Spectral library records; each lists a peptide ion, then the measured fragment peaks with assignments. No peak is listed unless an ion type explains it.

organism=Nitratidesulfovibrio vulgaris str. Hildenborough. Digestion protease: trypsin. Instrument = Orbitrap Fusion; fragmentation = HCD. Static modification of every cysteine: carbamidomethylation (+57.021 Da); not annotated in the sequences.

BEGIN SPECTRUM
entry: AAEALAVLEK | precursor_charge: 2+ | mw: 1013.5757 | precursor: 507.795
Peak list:
pk 102.06 203 (Imm-E), pk 115.09 994 (a2), pk 129.10 94 (y1-H2O), pk 130.09 64 (y1-NH3), pk 143.08 998 (b2), pk 143.12 80 (int AV-CO)
pk 147.11 221 (y1), pk 171.11 73 (int AV), pk 173.09 185 (int AE-CO), pk 183.08 55 (int AE-H2O), pk 185.13 100 (int AL), pk 185.17 30 (int VL-CO)
pk 201.09 329 (int AE), pk 213.16 54 (int VL), pk 243.13 82 (int LE), pk 244.13 57 (a3), pk 256.17 129 (int ALA), pk 258.15 188 (y2-H2O)
pk 272.13 488 (b3), pk 276.16 290 (y2), pk 284.20 181 (int LAV), pk 296.16 180 (int EAL-H2O), pk 314.17 103 (int EAL), pk 343.16 197 (b4)
pk 355.24 167 (int ALAV), pk 385.21 127 (int AEAL), pk 389.24 705 (y3), pk 397.28 54 (int LAVL), pk 413.24 70 (int AVLE), pk 456.25 60 (b5)
pk 488.31 484 (y4), pk 559.35 928 (y5), pk 672.43 701 (y6), pk 743.47 999 (y7), pk 854.50 175 (y8-H2O), pk 872.51 778 (y8)
pk 943.55 135 (y9)
END SPECTRUM
ID confidence: firm